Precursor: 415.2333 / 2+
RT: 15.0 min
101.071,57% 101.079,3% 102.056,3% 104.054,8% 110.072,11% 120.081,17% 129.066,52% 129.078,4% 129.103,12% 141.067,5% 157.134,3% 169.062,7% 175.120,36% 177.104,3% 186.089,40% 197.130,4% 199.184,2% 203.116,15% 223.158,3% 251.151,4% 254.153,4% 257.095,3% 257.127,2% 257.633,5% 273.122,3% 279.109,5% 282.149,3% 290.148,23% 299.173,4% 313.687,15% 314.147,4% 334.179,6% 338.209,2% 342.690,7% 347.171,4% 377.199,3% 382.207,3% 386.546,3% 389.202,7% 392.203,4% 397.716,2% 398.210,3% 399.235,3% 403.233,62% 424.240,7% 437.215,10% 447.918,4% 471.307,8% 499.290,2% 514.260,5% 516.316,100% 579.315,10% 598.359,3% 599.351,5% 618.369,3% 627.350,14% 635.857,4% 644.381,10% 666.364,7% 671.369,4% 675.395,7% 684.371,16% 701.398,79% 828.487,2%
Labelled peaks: 101.071 a2; 129.066 b2; 175.120 y1; 186.089 b3; 257.127 int(AGQ); 273.122 y2-NH3; 290.148 y2; 299.173 int(GQL); 313.687 y5-H2O++; 314.147 b4; 342.690 y6-NH3++; 403.233 y3; 499.290 y4-NH3; 516.316 y4; 627.350 y5-NH3; 644.381 y5; 684.371 y6-NH3; 701.398 y6
Suggested sequence: GAGQLLDR
How sure: very strong, 99%
Competing matches: none
Mass error: +8.0 ppm
Backbone bonds with an ion: 6 of 7
Measured neutral mass: 828.452 Da
Residues whose order the peaks leave open: G1-A2

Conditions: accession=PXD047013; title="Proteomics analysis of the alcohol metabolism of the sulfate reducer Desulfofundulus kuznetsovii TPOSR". Organism of origin: Desulfofundulus sp. TPOSR. The sample: strain: TPOSR (DSM 110707); genome: GCF_011393055.1; material: cells; treatment: methanol (20 mM) as electron donor; time: mid-exponential phase. The proteins were cleaved with trypsin. These are HCD spectra acquired on Orbitrap Exploris 480.